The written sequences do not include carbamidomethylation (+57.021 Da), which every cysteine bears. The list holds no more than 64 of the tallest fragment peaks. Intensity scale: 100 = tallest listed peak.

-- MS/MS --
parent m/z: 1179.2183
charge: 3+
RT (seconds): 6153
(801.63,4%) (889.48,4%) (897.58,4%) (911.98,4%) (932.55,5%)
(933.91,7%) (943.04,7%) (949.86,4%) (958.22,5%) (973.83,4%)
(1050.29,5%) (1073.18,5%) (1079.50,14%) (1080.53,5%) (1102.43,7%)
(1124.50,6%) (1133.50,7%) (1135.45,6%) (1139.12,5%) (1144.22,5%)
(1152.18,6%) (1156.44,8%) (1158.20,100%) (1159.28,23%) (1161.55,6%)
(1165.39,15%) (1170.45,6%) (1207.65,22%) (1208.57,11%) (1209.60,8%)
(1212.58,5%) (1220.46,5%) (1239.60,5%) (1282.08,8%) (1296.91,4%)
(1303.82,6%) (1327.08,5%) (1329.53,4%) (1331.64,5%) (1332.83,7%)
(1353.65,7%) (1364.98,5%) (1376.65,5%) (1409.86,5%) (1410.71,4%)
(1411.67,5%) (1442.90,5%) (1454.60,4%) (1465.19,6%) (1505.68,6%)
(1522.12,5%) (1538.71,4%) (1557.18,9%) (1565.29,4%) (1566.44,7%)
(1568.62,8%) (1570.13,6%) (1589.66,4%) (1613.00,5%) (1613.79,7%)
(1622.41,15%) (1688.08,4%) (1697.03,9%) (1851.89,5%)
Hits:
  [Formyl]-FRCPETLFQPSFIGMESAGIHETTYNSIM[Oxidation]K (prob. 0.35)
Matched peaks:
- 1207.65: b9
- 1165.39: y21^2
- 1079.50: b8
- 1208.57: b9 isotope
- 1697.03: y15
- 1282.08: b22^2
- 943.04: y17^2
- 1102.43: y9
- 1332.83: b23^2
- 1073.18: y19^2
- 1080.53: b8 isotope
- 932.55: b7
- 1239.60: y10
- 1565.29: b27^2
- 1538.71: b12

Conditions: The sample is from Mus musculus. Sample conditions: material: heart; extract: phosphopeptide enrichment (Fe-IMAC); method: LTQ Orbitrap Velos, CID ion trap MS/MS. enzyme=trypsin. Fragmentation used: CID. Fragments were measured at unit resolution, so match them within 0.5 m/z.